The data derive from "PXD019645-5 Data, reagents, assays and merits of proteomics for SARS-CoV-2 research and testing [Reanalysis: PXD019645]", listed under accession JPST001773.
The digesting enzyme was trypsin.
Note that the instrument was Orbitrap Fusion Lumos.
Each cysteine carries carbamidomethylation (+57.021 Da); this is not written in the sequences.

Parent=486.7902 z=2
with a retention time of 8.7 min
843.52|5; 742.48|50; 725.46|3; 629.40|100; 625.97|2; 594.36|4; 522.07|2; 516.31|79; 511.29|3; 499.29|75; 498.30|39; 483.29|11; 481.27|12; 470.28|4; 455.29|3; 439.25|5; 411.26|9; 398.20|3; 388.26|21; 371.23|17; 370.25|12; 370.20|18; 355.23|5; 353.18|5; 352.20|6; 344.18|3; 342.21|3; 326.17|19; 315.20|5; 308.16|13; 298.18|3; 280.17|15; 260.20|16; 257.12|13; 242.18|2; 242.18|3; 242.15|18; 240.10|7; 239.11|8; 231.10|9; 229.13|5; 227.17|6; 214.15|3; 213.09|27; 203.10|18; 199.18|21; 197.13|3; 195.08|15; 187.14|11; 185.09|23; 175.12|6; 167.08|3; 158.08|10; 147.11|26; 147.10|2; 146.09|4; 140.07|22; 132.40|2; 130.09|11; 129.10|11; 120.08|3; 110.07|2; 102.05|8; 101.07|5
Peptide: ETLIQQLK
Confidence in the match: 90%
Competing matches: ETLIQQIK, probability 10%
Calculated mass: 971.5651 Da | Precursor mass error: +0.7 ppm | Bonds covered: 7 of 7 | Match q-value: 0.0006 | Precursor neutral mass: 971.566 Da | Order taken from the database: none
Interpreted peaks for the first candidate:
843.52|5 y7; 742.48|50 y6; 725.46|3 ?; 629.40|100 y5; 625.97|2 ?; 594.36|4 ?; 522.07|2 ?; 516.31|79 y4; 511.29|3 ?; 499.29|75 y4-NH3; 498.30|39 y4-H2O; 483.29|11 LIQQ internal; 481.27|12 ?; 470.28|4 ?; 455.29|3 ?; 439.25|5 b4-H2O; 411.26|9 ?; 398.20|3 ?; 388.26|21 y3; 371.23|17 y3-NH3; 370.25|12 y3-H2O; 370.20|18 ?; 355.23|5 LIQ internal; 353.18|5 ?; 352.20|6 ?; 344.18|3 b3; 342.21|3 ?; 326.17|19 b3-H2O; 315.20|5 y5++; 308.16|13 ?; 298.18|3 ?; 280.17|15 ?; 260.20|16 y2; 257.12|13 QQ internal; 242.18|2 y2-H2O; 242.18|3 ?; 242.15|18 IQ internal; 240.10|7 ?; 239.11|8 ?; 231.10|9 b2; 229.13|5 QQ-CO internal; 227.17|6 LI internal; 214.15|3 IQ-CO internal; 213.09|27 b2-H2O; 203.10|18 a2; 199.18|21 LI-CO internal; 197.13|3 ?; 195.08|15 ?; 187.14|11 ?; 185.09|23 ?; 175.12|6 ?; 167.08|3 ?; 158.08|10 ?; 147.11|26 y1; 147.10|2 ?; 146.09|4 ?; 140.07|22 ?; 132.40|2 ?; 130.09|11 y1-NH3; 129.10|11 y1-H2O; 120.08|3 ?; 110.07|2 ?; 102.05|8 a1; 101.07|5 immonium Q